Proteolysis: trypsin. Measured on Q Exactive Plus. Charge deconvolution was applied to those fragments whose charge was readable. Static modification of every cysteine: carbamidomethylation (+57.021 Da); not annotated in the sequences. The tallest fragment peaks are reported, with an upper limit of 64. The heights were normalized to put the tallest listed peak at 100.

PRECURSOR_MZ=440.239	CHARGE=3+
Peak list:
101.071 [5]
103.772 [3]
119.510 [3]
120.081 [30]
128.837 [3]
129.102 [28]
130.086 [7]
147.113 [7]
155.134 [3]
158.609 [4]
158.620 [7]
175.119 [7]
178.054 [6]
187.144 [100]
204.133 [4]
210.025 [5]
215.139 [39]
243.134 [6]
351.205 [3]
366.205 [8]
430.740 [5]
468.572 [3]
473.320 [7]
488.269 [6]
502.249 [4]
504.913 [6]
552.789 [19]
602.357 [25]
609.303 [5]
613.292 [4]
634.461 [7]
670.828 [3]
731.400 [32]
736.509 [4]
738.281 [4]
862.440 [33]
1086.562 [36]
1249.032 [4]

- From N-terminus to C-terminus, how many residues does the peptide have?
  11 amino acid residues.

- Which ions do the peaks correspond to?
  175.119 (y1), 187.144 (a2), 215.139 (b2), 243.134 (internal-LE), 366.205 (y6²⁺), 473.320 (y4), 488.269 (y8²⁺), 552.789 (y9²⁺), 602.357 (y5), 731.400 (y6), 862.440 (y7), 1086.562 (y9-H2O)

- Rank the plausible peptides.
  1) TLELMEEVAKR | confident